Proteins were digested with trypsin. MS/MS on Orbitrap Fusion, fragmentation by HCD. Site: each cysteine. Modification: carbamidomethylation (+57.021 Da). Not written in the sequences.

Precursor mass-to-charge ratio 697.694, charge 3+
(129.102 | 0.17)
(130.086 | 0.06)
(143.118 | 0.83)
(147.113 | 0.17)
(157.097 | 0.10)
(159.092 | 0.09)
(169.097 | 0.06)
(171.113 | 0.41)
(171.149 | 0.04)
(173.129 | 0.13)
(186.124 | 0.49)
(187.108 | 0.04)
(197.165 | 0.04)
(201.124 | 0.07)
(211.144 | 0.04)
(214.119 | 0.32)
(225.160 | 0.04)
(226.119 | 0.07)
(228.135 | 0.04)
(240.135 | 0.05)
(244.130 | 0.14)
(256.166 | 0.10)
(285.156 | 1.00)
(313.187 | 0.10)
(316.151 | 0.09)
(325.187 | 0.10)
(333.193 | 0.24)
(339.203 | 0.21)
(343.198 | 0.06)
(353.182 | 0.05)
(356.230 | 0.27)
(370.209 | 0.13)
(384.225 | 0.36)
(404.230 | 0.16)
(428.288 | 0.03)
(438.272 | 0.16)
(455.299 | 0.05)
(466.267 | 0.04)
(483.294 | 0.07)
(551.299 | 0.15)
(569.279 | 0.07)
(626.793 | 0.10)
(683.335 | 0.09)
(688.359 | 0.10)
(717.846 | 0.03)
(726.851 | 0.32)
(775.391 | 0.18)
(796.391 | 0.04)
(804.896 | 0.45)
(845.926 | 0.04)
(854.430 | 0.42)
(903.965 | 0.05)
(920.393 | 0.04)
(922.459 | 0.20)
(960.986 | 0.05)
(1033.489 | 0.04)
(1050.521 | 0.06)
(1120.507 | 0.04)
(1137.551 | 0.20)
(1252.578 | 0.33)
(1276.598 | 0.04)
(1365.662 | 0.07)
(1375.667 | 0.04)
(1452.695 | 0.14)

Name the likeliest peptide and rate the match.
{"GINVVGVSIDSQFSHFAWK": "secure"}

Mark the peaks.
y1	147.113
y2	333.193
y3	404.230
y4	551.299
y5	688.359
y6	775.391
y7	922.459
y8	1050.521
y9	1137.551
y9++	569.279
y10	1252.578
y10++	626.793
y11	1365.662
y11++	683.335
y12	1452.695
y12++	726.851
y14++	804.896
y15++	854.430
y16++	903.965
y17++	960.986
b2	171.113
b3	285.156
b4	384.225
b5	483.294
y1-H2O	129.102
y1-NH3	130.086
y8-NH3	1033.489
y12-H2O++	717.846
b5-NH3	466.267
a2	143.118
a4	356.230
a5	455.299
internal VG	157.097
internal VS-H2O	169.097
internal SI-CO	173.129
internal NV-CO	186.124
internal VS	187.108
internal SI	201.124
internal NV	214.119
internal GVS-H2O	226.119
internal IN	228.135
internal GVS	244.130
internal VVG	256.166
internal NVV	313.187
internal SID	316.151
internal VGVS	343.198
internal NVVG	370.209
imm W	159.092